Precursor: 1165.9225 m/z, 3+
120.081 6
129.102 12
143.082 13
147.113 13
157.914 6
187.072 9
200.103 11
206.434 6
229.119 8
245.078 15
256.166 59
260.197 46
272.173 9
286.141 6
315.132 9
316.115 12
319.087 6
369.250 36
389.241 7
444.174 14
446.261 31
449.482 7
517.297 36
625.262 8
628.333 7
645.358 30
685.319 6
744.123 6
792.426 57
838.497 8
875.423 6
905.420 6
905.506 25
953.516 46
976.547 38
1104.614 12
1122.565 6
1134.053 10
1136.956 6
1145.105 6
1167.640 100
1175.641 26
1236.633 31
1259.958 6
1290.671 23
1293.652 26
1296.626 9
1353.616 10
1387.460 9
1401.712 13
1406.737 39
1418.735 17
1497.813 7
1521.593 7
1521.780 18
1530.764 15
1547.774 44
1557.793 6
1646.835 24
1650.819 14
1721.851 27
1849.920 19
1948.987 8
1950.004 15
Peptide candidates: {"[+43.0058]-VLLQANRDPDAGIDEAQVEQDAQALFQAGELK": 0.99}
Mods: carbamylation on the N-terminus | Chemical formula: C149H239N43O54 | Mass error: +5.1 ppm | Backbone bonds with an ion: 26 of 31 | Source protein: Annexin A5 (ANXA5, P08758) | Protein's organism: Homo sapiens | Residues the ladder does not order: Q4-R7, P9-A11
Annotation:
120.081 6 imm. F
129.102 12 y1-H2O
143.082 13 b1
147.113 13 y1
157.914 6 unassigned
187.072 9 internal DA
200.103 11 internal QA
206.434 6 unassigned
229.119 8 internal ID
245.078 15 internal DE
256.166 59 b2
260.197 46 y2
272.173 9 unassigned
286.141 6 internal GID
315.132 9 internal QDA
316.115 12 internal DEA
319.087 6 unassigned
369.250 36 b3
389.241 7 y3
444.174 14 internal DEAQ
446.261 31 y4
449.482 7 unassigned
517.297 36 y5
625.262 8 unassigned
628.333 7 y6-NH3
645.358 30 y6
685.319 6 unassigned
744.123 6 unassigned
792.426 57 y7
838.497 8 b7
875.423 6 unassigned
905.420 6 unassigned
905.506 25 y8
953.516 46 b8
976.547 38 y9
1104.614 12 y10
1122.565 6 unassigned
1134.053 10 unassigned
1136.956 6 unassigned
1145.105 6 unassigned
1167.640 100 unassigned
1175.641 26 y11
1236.633 31 b11
1259.958 6 unassigned
1290.671 23 y12
1293.652 26 b12
1296.626 9 unassigned
1353.616 10 unassigned
1387.460 9 unassigned
1401.712 13 y13-NH3
1406.737 39 b13
1418.735 17 y13
1497.813 7 unassigned
1521.593 7 unassigned
1521.780 18 b14
1530.764 15 y14-NH3
1547.774 44 y14
1557.793 6 unassigned
1646.835 24 y15
1650.819 14 b15
1721.851 27 b16
1849.920 19 b17
1948.987 8 b18
1950.004 15 b18 isotope

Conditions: The sample material stems from Homo sapiens. These are HCD spectra.